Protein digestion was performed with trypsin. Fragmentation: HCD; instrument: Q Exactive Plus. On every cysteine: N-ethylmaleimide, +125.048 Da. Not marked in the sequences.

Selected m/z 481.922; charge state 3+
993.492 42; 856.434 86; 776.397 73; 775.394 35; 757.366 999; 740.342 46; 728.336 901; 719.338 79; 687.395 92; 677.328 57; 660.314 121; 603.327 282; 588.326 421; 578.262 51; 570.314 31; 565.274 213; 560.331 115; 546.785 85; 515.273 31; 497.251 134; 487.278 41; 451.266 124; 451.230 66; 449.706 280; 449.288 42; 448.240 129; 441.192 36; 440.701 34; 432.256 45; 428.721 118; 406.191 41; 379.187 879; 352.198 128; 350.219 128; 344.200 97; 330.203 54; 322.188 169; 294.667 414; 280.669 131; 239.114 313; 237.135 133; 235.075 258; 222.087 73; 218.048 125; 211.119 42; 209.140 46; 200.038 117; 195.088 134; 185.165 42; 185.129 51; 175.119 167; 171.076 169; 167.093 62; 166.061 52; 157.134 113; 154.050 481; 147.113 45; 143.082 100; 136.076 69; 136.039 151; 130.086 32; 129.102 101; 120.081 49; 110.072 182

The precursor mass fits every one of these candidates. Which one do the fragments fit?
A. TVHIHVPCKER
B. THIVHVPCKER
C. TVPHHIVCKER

B, i.e. THIVHVPCKER.

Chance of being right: 99%
Assignments: 110.072 [H immonium] | 175.119 [y1] | 209.140 [int. VH-28] | 211.119 [a2] | 237.135 [int. VH] | 239.114 [b2] | 294.667 [b5^2] | 344.200 [b6^2] | 350.219 [int. HIV] | 352.198 [b3] | 379.187 [y5^2] | 428.721 [y6^2] | 432.256 [y3] | 448.240 [y10^3] | 449.288 [int. IVHV] | 451.266 [b4] | 487.278 [int. HIVH] | 497.251 [y7^2] | 546.785 [y8^2] | 560.331 [a5] | 570.314 [b5-18] | 588.326 [b5] | 603.327 [y9^2] | 660.314 [y4] | 687.395 [b6] | 740.342 [y5-17] | 757.366 [y5] | 856.434 [y6] | 993.492 [y7]